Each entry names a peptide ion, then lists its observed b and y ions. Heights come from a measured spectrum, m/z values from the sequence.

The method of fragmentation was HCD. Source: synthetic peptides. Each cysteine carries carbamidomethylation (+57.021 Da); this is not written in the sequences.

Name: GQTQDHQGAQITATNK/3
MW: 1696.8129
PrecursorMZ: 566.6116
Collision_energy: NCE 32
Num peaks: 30
147.113 90 y1
186.087 569 b2
261.156 260 y2
267.648 50 y5^2
287.135 100 b3
324.190 20 y6^2
362.203 280 y3
398.173 30 b7^2
426.683 10 b8^2
433.241 320 y4
462.202 100 b9^2
516.278 80 y10^2
526.231 40 b10^2
534.288 849 y5
584.807 170 y11^2
642.321 150 y12^2
647.372 450 y6
667.279 50 b6
706.350 140 y13^2
756.874 999 y14^2
775.431 170 y7
795.338 40 b7
846.468 60 y8
852.359 40 b8
903.489 220 y9
923.397 110 b9
1031.548 90 y10
1051.455 100 b10
1168.607 10 y11
1283.634 20 y12

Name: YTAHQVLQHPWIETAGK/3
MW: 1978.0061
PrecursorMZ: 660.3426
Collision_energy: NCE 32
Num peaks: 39
147.113 180 y1
204.134 370 y2
265.118 120 b2
275.171 140 y3
376.219 260 y4
402.716 10 y7^2
407.216 30 b7^2
451.243 849 y8^2
471.246 30 b8^2
473.214 170 b4
505.262 200 y5
519.772 120 y9^2
539.775 190 b9^2
583.801 20 y10^2
601.273 240 b5
618.346 430 y6
640.343 60 y11^2
681.341 120 b11^2
689.878 130 y12^2
700.341 270 b6
737.883 90 b12^2
753.907 190 y13^2
802.404 120 b13^2
804.425 340 y7
813.425 230 b7
822.436 170 y14^2
852.928 40 b14^2
857.955 130 y15^2
888.447 20 b15^2
901.478 999 y8
908.479 60 y16^2
916.958 30 b16^2
941.484 460 b8
1038.537 120 y9
1078.543 180 b9
1166.595 30 y10
1279.679 40 y11
1378.748 30 y12
1506.806 10 y13

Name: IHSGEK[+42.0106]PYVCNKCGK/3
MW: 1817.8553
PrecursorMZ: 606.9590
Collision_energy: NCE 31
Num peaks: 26
147.113 80 y1
204.134 90 y2
251.150 999 b2
338.182 140 b3
347.680 260 b6^2
364.165 220 y3
383.670 130 y6^2
396.206 130 b7^2
433.205 120 y7^2
477.738 30 b8^2
492.260 120 y4
524.246 80 b5
563.263 609 y9^2
606.303 180 y5
607.287 370 b10^2
648.315 250 y10^2
694.352 639 b6
741.347 170 y12^2
766.333 989 y6
784.863 729 y13^2
853.393 60 y14^2
865.402 519 y7
954.468 150 b8
1028.465 220 y8
1053.536 30 b9
1125.518 929 y9

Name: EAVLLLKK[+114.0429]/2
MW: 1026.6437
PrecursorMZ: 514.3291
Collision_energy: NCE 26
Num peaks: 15
201.087 480 b2
261.156 140 y1
300.155 400 b3
364.755 90 y5^2
389.251 300 y2
413.239 140 b4
414.289 70 y6^2
449.808 10 y7^2
502.335 799 y3
526.324 80 b5
615.419 999 y4
639.408 20 b6
728.503 929 y5
827.571 280 y6
898.608 20 y7

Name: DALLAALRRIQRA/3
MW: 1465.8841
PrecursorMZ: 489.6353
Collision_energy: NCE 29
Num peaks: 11
187.071 500 b2
300.155 571 b3
322.204 71 y5^2
413.239 71 b4
456.796 71 y7^2
487.299 107 y4
490.804 107 b9^2
492.315 214 y8^2
527.833 749 y9^2
584.375 999 y10^2
640.917 500 y11^2

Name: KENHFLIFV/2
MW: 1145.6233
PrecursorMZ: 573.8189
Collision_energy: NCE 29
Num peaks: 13
118.086 100 y1
265.155 999 y2
328.661 80 b5^2
378.239 40 y3
385.203 440 b6^2
441.745 639 b7^2
445.250 20 y7^2
509.247 70 b4
515.279 450 b8^2
656.315 90 b5
769.399 310 b6
882.483 579 b7
1029.552 70 b8